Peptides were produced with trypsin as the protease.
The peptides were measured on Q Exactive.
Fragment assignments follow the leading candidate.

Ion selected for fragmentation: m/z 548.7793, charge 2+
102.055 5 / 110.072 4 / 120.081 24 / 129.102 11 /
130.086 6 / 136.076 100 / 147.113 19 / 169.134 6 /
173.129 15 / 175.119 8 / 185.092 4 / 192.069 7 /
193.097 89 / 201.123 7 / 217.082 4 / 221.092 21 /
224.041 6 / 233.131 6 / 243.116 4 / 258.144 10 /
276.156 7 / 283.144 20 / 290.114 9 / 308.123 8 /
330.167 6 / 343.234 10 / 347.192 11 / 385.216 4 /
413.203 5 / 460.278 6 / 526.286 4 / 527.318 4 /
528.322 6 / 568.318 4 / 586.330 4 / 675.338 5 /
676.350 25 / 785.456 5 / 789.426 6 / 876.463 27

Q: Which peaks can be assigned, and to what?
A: 147.113 (y1 +K) | 276.156 (y2 +E) | 347.192 (y3 +A) | 460.278 (y4 +L) | 676.350 (y6 +SE) | 789.426 (y7 +L) | 876.463 (y8 +S) | 221.092 (b2 +GY) | 308.123 (b3 +S) | 129.102 (y1-18) | 130.086 (y1-17) | 258.144 (y2-18) | 330.167 (y3-17) | 290.114 (b3-18) | 193.097 (a2) | 173.129 (internal SL-28) | 201.123 (internal SL) | 217.082 (internal SE) | 102.055 (E immonium) | 136.076 (Y immonium)

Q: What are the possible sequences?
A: GYSLSELAEK
Estimated probability: 0.99

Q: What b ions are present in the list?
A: b2 and b3.

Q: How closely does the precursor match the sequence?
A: The m/z calculates to 548.7797, so the error is -0.7 ppm.

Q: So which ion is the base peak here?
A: m/z 136.076, ion Y immonium, the immonium ion of tyrosine.